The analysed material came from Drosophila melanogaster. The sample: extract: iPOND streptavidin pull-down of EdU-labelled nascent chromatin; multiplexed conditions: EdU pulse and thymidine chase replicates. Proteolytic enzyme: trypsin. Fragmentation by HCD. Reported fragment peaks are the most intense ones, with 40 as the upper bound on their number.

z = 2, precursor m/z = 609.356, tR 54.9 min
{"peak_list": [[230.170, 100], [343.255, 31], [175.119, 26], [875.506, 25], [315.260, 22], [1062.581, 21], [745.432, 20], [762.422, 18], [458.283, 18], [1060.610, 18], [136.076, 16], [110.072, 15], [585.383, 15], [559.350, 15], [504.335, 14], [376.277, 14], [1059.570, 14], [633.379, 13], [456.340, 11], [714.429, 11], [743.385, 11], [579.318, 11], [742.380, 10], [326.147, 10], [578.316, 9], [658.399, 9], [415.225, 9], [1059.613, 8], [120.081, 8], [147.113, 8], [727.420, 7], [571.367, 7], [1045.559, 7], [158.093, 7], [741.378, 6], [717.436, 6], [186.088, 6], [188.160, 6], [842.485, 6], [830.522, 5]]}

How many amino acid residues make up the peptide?
9 amino acid residues.

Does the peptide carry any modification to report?
Yes, the following: a TMT 6/10/11-plex tag on the N-terminus.

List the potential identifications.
{"(tmt)-LDSSILGQR": "confident"}

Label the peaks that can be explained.
cleaved tag (230.17); b1 (343.26); y1 (175.12); a1 (315.26); b5 (745.43); b2 (458.28); b5-H2O (727.42); y1-NH3 (158.09); a5 (717.44)

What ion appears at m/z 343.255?
The ion at m/z 343.255 is b1, corresponding to the first residue (L), charge 1+.

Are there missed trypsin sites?
None present.

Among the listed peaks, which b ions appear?
b1, b2 and b5.